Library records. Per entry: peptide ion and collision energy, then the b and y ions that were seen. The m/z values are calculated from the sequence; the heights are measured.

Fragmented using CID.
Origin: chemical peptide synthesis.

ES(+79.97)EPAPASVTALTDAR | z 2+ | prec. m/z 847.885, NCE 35
246.156 5 y2
297.048 2 b2
361.183 11 y3
426.091 5 b3
462.231 25 y4
467.254 2 y9 2+
523.144 1 b4
551.299 18 y11 2+
575.315 24 y5
586.817 2 y12 2+
594.181 6 b5
635.344 33 y13 2+
646.352 35 y6
691.233 3 b6
699.865 14 y14 2+
747.400 51 y7
762.271 7 b7
783.364 34 y15 2+
933.500 35 y9
948.371 2 b9
1004.537 7 y10
1049.419 2 b10
1101.590 100 y11
1120.456 4 b11
1172.627 4 y12
1233.540 3 b12
1269.680 21 y13
1334.588 3 b13
1449.615 3 b14
1520.652 2 b15
1565.721 2 y15

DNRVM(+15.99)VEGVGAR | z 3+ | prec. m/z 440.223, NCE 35
175.119 3 y1
201.627 3 y4 2+
230.077 3 b2
246.156 2 y2
294.659 3 y6 2+
303.178 26 y3
316.645 19 b5 2+
344.193 8 y7 2+
366.179 13 b6 2+
386.178 5 b3
402.246 12 y4
417.711 15 y8 2+
430.700 100 b7 2+
459.267 53 y5
467.245 5 y9 2+
485.247 8 b4
508.745 17 b9 2+
537.256 3 b10 2+
545.295 8 y10 2+
572.774 4 b11 2+
588.310 15 y6
602.317 2 y11 2+
632.282 9 b5
687.378 9 y7
731.350 5 b6
860.393 1 b7
917.415 2 b8

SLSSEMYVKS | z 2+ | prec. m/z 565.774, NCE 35
201.123 4 b2
288.155 2 b3
333.213 27 y3
375.187 3 b4
378.683 2 y6 2+
422.199 3 y7 2+
465.715 8 y8 2+
496.277 100 y4
504.230 30 b5
513.252 1 b9 2+
522.258 12 y9 2+
635.271 13 b6
756.360 23 y6
798.334 3 b7
843.392 10 y7
930.424 17 y8

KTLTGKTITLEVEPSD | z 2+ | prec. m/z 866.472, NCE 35
318.130 38 y3
444.282 2 b4
447.172 6 y4
501.303 1 b5
546.241 1 y5
593.856 2 b11 2+
629.398 7 b6
643.390 5 b12 2+
675.283 5 y6
707.911 22 b13 2+
730.446 2 b7
756.438 7 b14 2+
788.367 3 y7
799.954 8 b15 2+
843.530 15 b8
889.415 3 y8
944.578 6 b9
1057.662 25 b10
1186.704 17 b11
1231.642 1 y11
1285.773 34 b12
1288.663 4 y12
1389.711 2 y13
1414.815 100 b13
1502.795 2 y14
1603.843 3 y15

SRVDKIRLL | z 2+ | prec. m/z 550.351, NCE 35
244.140 9 b2
245.186 3 y2
343.209 3 b3
350.211 1 b6 2+
401.287 8 y3
428.784 52 y7 2+
458.236 100 b4
484.804 26 b8 2+
506.835 8 y8 2+
514.371 10 y4
586.331 7 b5
642.466 96 y5
699.415 4 b6
757.493 10 y6
855.516 2 b7
856.561 21 y7

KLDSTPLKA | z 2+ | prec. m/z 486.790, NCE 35
218.150 15 y2
242.186 7 b2
331.234 2 y3
357.213 15 b3
428.287 18 y4
442.266 8 b8 2+
444.245 2 b4
529.334 4 y5
545.293 10 b5
616.366 17 y6
642.346 3 b6
731.393 33 y7
755.430 100 b7
844.477 39 y8
883.525 2 b8

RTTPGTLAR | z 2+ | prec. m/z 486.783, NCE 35
175.119 61 y1
307.666 9 b6 2+
359.240 22 y3
408.732 4 y8 2+
456.257 78 b4
460.288 9 y4
513.278 4 b5
614.362 74 y6
715.410 30 y7
727.410 48 b7
798.447 100 b8
816.457 65 y8

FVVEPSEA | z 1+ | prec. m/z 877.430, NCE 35
306.130 3 y3
346.213 2 b3
403.182 100 y4
475.255 10 b4
532.225 18 y5
572.308 2 b5
631.293 11 y6
659.340 6 b6
788.383 47 b7

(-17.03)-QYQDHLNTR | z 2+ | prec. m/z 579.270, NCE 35
175.119 5 y1
275.103 11 b2
276.167 20 y2
320.680 36 y5 2+
378.193 27 y6 2+
384.669 2 b6 2+
390.210 68 y3
403.161 29 b3
442.223 10 y7 2+
492.215 3 b8 2+
503.294 100 y4
518.188 6 b4
523.754 4 y8 2+
640.353 27 y5
655.247 73 b5
755.379 99 y6
768.331 32 b6
882.374 19 b7
883.438 9 y7
983.422 6 b8

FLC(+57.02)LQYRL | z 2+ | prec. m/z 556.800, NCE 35
261.160 26 b2
288.203 15 y2
421.190 50 b3
426.723 55 y6 2+
451.266 38 y3
483.266 12 y7 2+
491.252 84 b7 2+
534.274 22 b4
579.325 39 y4
662.333 17 b5
692.409 45 y5
825.396 7 b6
852.440 100 y6
965.524 2 y7
981.497 2 b7

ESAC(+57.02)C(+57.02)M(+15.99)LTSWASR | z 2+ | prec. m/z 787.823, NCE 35
262.151 9 y2
288.119 1 b3
333.188 20 y3
448.150 2 b4
519.267 27 y4
564.252 5 y9 2+
606.299 47 y5
608.180 2 b5
644.268 25 y10 2+
679.786 24 y11 2+
707.347 37 y6
723.302 22 y12 2+
755.216 100 b6
820.431 16 y7
868.300 6 b7
967.467 12 y8
969.347 6 b8
1056.380 3 b9
1127.497 20 y9
1242.459 5 b10
1287.528 3 y10
1313.496 5 b11
1400.528 2 b12

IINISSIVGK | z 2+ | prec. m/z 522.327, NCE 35
204.134 8 y2
227.175 26 b2
303.203 5 y3
341.218 16 b3
409.243 4 y8 2+
416.287 3 y4
454.302 16 b4
465.785 2 y9 2+
503.319 13 y5
541.334 4 b5
590.351 35 y6
628.366 1 b6
703.435 15 y7
741.451 2 b7
817.478 100 y8
840.519 7 b8
897.540 2 b9
930.562 3 y9

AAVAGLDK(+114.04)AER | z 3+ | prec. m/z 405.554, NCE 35
143.081 10 b2
175.119 1 y1
242.150 8 b3
304.162 2 y2
309.172 4 y4 2+
313.187 5 b4
366.685 4 y5 2+
370.208 1 b5
375.199 4 y3
420.732 1 b8 2+
423.227 2 y6 2+
451.738 31 y7 2+
456.251 1 b9 2+
483.293 2 b6
487.257 40 y8 2+
536.791 100 y9 2+
572.309 13 y10 2+
598.320 1 b7
732.363 1 y5

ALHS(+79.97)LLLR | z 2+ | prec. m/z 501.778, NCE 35
175.119 9 y1
185.128 3 b2
257.689 1 y4 2+
288.203 15 y2
301.639 2 b5 2+
322.187 11 b3
341.188 1 y5 2+
358.181 1 b6 2+
401.287 11 y3
409.718 100 y6 2+
466.260 12 y7 2+
489.186 3 b4
514.371 5 y4
602.270 3 b5
681.370 12 y5
715.354 7 b6
818.428 5 y6
828.438 6 b7